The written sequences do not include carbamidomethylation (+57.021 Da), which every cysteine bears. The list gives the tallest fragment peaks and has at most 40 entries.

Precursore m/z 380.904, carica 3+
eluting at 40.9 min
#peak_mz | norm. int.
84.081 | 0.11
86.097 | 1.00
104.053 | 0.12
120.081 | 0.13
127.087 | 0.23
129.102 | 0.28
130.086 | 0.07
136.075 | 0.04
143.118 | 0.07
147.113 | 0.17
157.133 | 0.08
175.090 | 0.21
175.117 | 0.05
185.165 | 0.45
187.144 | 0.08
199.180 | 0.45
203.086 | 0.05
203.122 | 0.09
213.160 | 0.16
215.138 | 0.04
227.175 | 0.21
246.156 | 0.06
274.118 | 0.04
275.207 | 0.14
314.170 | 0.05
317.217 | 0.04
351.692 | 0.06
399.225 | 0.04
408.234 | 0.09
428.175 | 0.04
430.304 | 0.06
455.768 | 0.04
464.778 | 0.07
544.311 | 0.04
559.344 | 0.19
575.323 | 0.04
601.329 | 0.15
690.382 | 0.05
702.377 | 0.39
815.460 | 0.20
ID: VLILTGGPDKK, probability 99%
PTMs: none | Explained intensity: 72% | Cleavages seen: 7 of 10 | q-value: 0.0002
Marked peaks: y1 +K 147.113; y2 +K 275.207; y5 +GPD 544.311; y6 +G 601.329; y7 +T 702.377; y7^2 351.692; y8 +L 815.460; y8^2 408.234; y9^2 +I 464.778; b2 +VL 213.160; y1-18 129.102; y1-17 130.086; y8-18^2 399.225; y9-18^2 455.768; a2 185.165; int LT-28 187.144; int LI-28 199.180; int LT 215.138; int LI 227.175; imm. K-17 84.081; imm. L/I 86.097

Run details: Protein digestion was performed with trypsin.